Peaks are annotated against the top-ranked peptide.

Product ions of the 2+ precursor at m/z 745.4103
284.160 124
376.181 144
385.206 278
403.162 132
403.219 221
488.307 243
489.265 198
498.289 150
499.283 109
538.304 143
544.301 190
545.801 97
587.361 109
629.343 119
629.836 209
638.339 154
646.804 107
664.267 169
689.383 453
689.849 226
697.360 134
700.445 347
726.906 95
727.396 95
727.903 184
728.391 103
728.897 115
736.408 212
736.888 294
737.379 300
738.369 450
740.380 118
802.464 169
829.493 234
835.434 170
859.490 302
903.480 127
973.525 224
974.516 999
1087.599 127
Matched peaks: y9 = 974.516, y6 = 689.383, y8 = 859.490, precursor-NH3++ = 736.888, b4-H2O = 385.206, b4 = 403.219, precursor-H2O++ = 736.408, y12-NH3++ = 629.836, y4 = 489.265, y10++ = 544.301, y7 = 802.464, y12++ = 638.339, b5-H2O = 498.289, y3 = 376.181, y10 = 1087.599, b3-H2O = 284.160, y12-H2O++ = 629.343
Candidate: LTSTLN[Deamidated]GISILNDK (0.98)
Monoisotopic mass: 1488.8035 Da | Error: +1.7 ppm | Matched intensity: 52% | Measured neutral mass: 1488.806 Da | Residues the ladder does not order: L1-T2, S3-T4, S9-I10, N12-K14

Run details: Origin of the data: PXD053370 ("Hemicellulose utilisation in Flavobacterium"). Taxon: Flavobacterium sp. F52. The sample: strain: DSM2064 (UW101); material: whole cells; medium: minimal A medium with glucose. Proteolysis was carried out with trypsin. Spectrometer: Orbitrap Fusion.